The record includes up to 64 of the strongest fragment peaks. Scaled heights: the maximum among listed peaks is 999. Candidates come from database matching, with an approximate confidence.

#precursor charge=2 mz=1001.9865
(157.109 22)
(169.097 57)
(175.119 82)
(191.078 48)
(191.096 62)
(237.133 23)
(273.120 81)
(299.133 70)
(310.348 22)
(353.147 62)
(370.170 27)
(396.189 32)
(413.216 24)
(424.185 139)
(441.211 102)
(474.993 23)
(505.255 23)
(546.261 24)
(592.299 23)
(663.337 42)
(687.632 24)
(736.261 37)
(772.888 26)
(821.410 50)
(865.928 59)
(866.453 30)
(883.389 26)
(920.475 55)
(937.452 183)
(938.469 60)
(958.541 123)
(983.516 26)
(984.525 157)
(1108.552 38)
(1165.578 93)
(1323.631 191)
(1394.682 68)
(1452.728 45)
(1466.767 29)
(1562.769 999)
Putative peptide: TGNPAPAAGTGTSVSAASAASEK (confident, 99%)
Modified residues: none; Elemental formula: C81H135N25O34; Monoisotopic mass: 2001.9603 Da; Explained intensity: 66%; Cleavages seen: 12 of 22; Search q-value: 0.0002; From protein: histidine kinase (SRIMR7_26630, A0ABY3Z6V5); Residues whose order the peaks leave open: T1-N3, P6-A7, G9-T10, T12-S13, S15-A16, A19-K23
Identified fragments: 1562.77 y18; 1323.63 y15; 424.19 b5-NH3; 441.21 b5; 1165.58 y13; 273.12 b3; 1394.68 y16; 353.15 b4-NH3; 865.93 y20^2; 169.10 internal PA; 920.48 y10; 821.41 y9; 663.34 y7; 1108.55 y12; 370.17 b4; 772.89 y18-H2O^2; 413.22 a5; 546.26 y12-NH3^2; 505.26 y5; 592.30 y6

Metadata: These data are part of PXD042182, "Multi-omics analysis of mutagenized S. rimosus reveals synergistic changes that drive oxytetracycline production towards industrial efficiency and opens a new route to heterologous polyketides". The sample originates from Streptomyces rimosus subsp. rimosus. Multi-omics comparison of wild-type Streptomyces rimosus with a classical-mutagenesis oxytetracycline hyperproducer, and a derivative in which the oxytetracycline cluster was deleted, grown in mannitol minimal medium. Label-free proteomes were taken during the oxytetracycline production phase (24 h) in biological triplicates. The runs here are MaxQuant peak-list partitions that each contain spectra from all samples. Experimental condition: material: cells. Digest: trypsin. Instrument | Q Exactive HF. Multiply charged fragments may be listed at their singly charged m/z, since the data were charge-deconvoluted.